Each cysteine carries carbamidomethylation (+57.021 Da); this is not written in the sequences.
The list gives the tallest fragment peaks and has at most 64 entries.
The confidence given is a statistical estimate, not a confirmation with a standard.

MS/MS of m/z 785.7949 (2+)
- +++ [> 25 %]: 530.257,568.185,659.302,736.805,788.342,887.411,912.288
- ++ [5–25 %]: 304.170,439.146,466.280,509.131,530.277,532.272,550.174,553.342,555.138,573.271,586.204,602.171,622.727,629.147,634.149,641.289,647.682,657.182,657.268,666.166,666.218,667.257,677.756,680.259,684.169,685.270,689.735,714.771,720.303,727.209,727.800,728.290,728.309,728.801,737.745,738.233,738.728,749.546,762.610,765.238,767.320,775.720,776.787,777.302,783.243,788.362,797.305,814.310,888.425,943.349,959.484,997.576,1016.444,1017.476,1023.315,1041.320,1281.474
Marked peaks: 530.257 [y4], 659.302 [y5 +E], 788.342 [y6 +E], 887.411 [y7 +V], 1016.444 [y8 +E], 555.138 [b4], 684.169 [b5 +E], 783.243 [b6 +V], 912.288 [b7 +E], 1041.320 [b8 +E], 641.289 [y5-H2O], 586.204 [b5-H3PO4], 666.166 [b5-H2O], 685.270 [b6-H3PO4], 765.238 [b6-H2O], 814.310 [b7-H3PO4], 943.349 [b8-H3PO4], 1023.315 [b8-H2O], 736.805 [precursor-H3PO4++], 776.787 [precursor-H2O++]
Peptide candidates:
1. ES(ph)EEEVEEPEER | 90%
Calculated mass: 1569.5720 Da
Precursor error: +2.1 ppm
Share of listed intensity explained: 59%
Source protein: Ras GTPase-activating protein-binding protein 1 (G3BP1, Q13283)
Residues: 148-159
Organism: Homo sapiens
Neutral mass: 1569.575 Da
Specificity: one end was not made by the enzyme
Order taken from the database: E1-E4, P9-R12

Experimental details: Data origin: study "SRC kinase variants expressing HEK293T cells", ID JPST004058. Derived from Homo sapiens. Recorded for this sample: strain: HEK293T; material: cell lysate; extract: TiO2 phosphopeptide enrichment. The peptides come from proteins digested with trypsin.